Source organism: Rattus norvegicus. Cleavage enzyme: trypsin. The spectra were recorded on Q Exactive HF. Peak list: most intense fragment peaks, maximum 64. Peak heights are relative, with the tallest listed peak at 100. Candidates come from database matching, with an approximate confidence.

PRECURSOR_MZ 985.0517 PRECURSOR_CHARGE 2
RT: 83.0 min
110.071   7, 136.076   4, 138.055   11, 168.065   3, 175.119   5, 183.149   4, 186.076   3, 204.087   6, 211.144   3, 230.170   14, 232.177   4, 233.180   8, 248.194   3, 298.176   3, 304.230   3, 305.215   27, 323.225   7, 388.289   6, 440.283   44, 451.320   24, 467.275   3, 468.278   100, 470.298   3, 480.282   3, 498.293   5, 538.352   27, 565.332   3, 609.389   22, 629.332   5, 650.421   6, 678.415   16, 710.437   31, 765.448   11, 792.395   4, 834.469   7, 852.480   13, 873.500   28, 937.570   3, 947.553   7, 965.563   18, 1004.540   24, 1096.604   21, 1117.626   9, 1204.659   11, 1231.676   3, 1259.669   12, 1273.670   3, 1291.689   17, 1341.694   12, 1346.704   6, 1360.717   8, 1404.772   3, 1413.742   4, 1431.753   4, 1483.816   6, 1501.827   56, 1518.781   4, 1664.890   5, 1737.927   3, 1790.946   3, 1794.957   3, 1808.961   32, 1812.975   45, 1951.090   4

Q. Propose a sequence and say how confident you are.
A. [TMTpro]-YPLSSLMYTASK[TMTpro], probability 0.99

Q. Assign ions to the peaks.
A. 136.076 immonium Y | 183.149 PL-CO internal | 211.144 PL internal | 298.176 PLS internal | 305.215 tag ion | 440.283 a1 | 451.320 y1 | 468.278 b1 | 498.293 PLSSL internal | 538.352 y2 | 565.332 b2 | 609.389 y3 | 629.332 PLSSLM internal | 650.421 a3 | 678.415 b3 | 710.437 y4 | 765.448 b4 | 834.469 b5-H2O | 852.480 b5 | 873.500 y5 | 937.570 a6 | 947.553 b6-H2O | 965.563 b6 | 1004.540 y6 | 1096.604 b7 | 1117.626 y7 | 1204.659 y8 | 1231.676 a8 | 1259.669 b8 | 1273.670 y9-H2O | 1291.689 y9 | 1360.717 b9 | 1404.772 y10 | 1413.742 b10-H2O | 1431.753 b10 | 1483.816 y11-H2O | 1501.827 y11 | 1518.781 b11

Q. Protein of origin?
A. Family with sequence similarity 169, member A (Fam169a, A0A8I6G2A6), residues 218 to 229.

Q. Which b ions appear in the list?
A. b1, b2, b3, b4, b5, b6, b7, b8, b9, b10 and b11.

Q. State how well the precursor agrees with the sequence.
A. Expected m/z 985.0516; deviation +0.1 ppm.